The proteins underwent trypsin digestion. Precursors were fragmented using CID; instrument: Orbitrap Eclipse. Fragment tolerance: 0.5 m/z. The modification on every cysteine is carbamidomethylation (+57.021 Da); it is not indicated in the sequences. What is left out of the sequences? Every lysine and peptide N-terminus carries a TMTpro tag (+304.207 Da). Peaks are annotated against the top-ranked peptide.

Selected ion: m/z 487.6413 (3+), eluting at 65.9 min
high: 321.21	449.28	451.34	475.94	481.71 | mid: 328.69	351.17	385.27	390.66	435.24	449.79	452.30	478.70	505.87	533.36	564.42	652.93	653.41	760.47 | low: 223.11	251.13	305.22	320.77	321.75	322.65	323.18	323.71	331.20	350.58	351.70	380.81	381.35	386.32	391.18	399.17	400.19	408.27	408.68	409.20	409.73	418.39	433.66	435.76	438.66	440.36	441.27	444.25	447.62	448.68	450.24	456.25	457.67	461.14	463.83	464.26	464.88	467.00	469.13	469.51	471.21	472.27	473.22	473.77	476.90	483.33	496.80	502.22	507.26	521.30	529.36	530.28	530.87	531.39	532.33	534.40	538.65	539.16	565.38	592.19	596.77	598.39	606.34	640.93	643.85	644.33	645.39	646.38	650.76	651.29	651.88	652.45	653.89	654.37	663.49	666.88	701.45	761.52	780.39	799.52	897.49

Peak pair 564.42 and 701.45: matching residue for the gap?
With a residue mass of 137.06, histidine (H) matches the gap of 137.03.

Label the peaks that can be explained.
precursor-H2O 3+ = 481.71 | b6 2+ = 449.28 | y1 = 451.34 | b5 = 760.47 | y2 = 564.42 | y3 2+ = 351.17 | b7 2+ = 505.87 | y1 13C = 452.30 | y4 2+ = 409.20 | b4 2+ = 323.18 | y3 = 701.45 | b5 13C = 761.52 | y2 13C = 565.38 | b1 = 418.39 | b6 = 897.49

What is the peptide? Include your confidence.
IGGLDHLK - high, 99%

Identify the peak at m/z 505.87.
That's b7 2+ at m/z 505.87, in other words the first 7 residues (IGGLDHL), charge 2+.

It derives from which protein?
assimilatory sulfite reductase (ferredoxin) (KY5_3397c, A0A291QAB8), residues 771 to 778.